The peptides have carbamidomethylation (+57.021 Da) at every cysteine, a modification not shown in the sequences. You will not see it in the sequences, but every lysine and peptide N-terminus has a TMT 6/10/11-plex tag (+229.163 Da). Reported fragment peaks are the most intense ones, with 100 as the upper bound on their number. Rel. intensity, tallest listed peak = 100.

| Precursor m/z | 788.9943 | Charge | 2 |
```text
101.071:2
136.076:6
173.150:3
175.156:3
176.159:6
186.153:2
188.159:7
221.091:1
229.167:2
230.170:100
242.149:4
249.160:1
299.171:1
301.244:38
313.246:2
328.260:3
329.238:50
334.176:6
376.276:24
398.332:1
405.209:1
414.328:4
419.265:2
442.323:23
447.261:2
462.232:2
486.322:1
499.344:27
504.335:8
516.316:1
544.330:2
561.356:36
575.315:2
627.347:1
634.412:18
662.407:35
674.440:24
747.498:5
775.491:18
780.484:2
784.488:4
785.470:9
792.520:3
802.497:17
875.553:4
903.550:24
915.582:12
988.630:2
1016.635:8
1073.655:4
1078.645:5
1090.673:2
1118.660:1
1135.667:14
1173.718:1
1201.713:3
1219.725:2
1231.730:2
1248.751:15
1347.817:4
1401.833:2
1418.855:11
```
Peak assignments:
ion	m/z
immonium Q	101.071
immonium Y	136.076
internal GY	221.091
cleaved tag	230.170
internal IQ	242.149
internal QLG	299.171
a1	301.244
b1	329.238
internal LGY	334.176
y1	376.276
a2	414.328
b2	442.323
internal LGYI	447.261
internal GYIQ	462.232
y2-H2O	486.322
b3	499.344
y2	504.335
y3-NH3	544.330
y3	561.356
a4	634.412
b4	662.407
y4	674.440
a5	747.498
b5	775.491
precursor-NH3++	780.484
y5-NH3	785.470
y5	802.497
a6	875.553
b6	903.550
y6	915.582
b7	1016.635
b8	1073.655
y7	1078.645
y8	1135.667
a9	1173.718
b9	1201.713
y9-NH3	1231.730
y9	1248.751
Proposed peptides:
1. VLGYIQLGQK [confident, 99%]
Chemical formula: C68[13C]8H127N15[15N]2O18 | Calculated mass: 1575.9754 Da | Mass error: -0.9 ppm | Matched intensity: 89% | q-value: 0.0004 | Protein: Aldehyde dehydrogenase X, mitochondrial (ALDH1B1, P30837) | Taxon: Homo sapiens | Observed mass: 1575.974 Da | Order taken from the database: none

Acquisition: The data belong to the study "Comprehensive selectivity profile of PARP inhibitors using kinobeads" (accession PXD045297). Sample species: Homo sapiens. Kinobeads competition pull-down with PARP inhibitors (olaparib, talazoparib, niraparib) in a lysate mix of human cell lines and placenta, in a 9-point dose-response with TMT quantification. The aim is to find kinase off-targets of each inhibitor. Recorded for this sample: material: lysate mix of HEK293, K-562, HepG2 cells and placenta; method: kinobeads pull-down, TMT labelled. The digesting enzyme was trypsin.